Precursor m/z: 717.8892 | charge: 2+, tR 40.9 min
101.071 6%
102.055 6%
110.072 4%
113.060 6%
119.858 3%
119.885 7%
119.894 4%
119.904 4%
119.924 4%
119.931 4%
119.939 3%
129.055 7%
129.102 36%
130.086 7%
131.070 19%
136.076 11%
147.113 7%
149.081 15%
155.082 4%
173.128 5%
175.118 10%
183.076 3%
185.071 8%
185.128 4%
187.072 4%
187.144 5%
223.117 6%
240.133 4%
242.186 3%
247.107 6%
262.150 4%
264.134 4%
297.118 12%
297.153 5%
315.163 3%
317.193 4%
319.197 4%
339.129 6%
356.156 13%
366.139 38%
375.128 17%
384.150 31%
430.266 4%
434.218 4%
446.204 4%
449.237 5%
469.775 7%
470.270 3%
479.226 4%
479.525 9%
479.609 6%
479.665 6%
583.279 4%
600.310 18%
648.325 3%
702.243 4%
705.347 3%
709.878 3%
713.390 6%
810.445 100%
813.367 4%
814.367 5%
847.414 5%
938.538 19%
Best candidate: (pyro)-QANSLKPLPGEAAR
Probability: 99%
Modified residues: cyclisation to pyroglutamate on the N-terminus
Calculated monoisotopic mass: 1433.7627 Da
Mass error: +0.8 ppm
Bond coverage: 9 of 13
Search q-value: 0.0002
Organism: Homo sapiens
Explained peaks:
175.118	y1
317.193	y3
600.310	y6
713.390	y7
810.445	y8
938.538	y9
469.775	y9++
183.076	b2
297.118	b3
384.150	b4
583.279	y6-NH3
366.139	b4-H2O
479.226	b5-H2O
705.347	b7-NH3
155.082	a2
356.156	a4
187.072	int GE
242.186	int LK
297.153	int NSL-H2O
315.163	int NSL
101.071	imm. Q
102.055	imm. E

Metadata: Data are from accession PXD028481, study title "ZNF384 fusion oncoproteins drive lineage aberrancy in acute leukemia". Sample organism: Homo sapiens. Recorded for this sample: extract: RIME chromatin immunoprecipitation. Digestion enzyme: trypsin. Instrument used: Q Exactive. Fragmentation used: HCD.